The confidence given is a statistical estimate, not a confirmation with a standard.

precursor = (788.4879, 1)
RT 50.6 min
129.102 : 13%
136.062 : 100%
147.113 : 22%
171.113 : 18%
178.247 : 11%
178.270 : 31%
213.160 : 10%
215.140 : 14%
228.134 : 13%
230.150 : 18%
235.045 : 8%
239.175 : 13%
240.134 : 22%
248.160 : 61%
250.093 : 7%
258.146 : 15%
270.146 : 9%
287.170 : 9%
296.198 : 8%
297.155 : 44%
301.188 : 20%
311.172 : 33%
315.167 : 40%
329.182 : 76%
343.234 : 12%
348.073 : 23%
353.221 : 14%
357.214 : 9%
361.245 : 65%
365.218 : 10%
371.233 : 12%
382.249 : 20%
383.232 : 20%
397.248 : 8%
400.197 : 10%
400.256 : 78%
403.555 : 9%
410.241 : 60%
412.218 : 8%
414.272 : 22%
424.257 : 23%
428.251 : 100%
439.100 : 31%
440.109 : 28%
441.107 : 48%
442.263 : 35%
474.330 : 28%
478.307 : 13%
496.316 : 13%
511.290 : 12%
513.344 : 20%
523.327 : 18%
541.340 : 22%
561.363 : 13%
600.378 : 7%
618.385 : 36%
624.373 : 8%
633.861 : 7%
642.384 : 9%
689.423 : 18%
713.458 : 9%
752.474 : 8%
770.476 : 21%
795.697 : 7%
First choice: VAGSLITK (prob. 0.90) / VAGSIITK (prob. 0.10)
These differ only by I and L, which have the same mass.
Calculated monoisotopic mass: 787.4804 Da
Precursor error: +0.3 ppm
Share of listed intensity explained: 57%
Measured neutral mass: 787.481 Da
Order not shown by the fragments: none
Interpreted peaks, assuming the first:
mz,ion
428.251,b5
400.256,a5
329.182,internal AGSL
361.245,y3
248.160,y2
410.241,b5-H2O
297.155,b4-H2O
315.167,b4
618.385,y6
474.330,y4
240.134,internal GSL-H2O
147.113,y1
541.340,b6
770.476,parent-H2O
513.344,a6
230.150,y2-H2O
171.113,b2
689.423,y7
523.327,b6-H2O
258.146,internal GSL
561.363,y5
129.102,y1-H2O
228.134,b3
371.233,internal GSLI
343.234,y3-H2O
642.384,b7
287.170,a4
624.373,b7-H2O
600.378,y6-H2O

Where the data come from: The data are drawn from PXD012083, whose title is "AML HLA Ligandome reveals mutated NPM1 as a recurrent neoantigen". The sample comes from Homo sapiens. Conditions of this sample: clinical group: acute myeloid leukemia; extract: HLA-bound peptides (immunoprecipitation). Keep in mind that nobody digested this sample with a protease before measuring it. Fragmentation: HCD.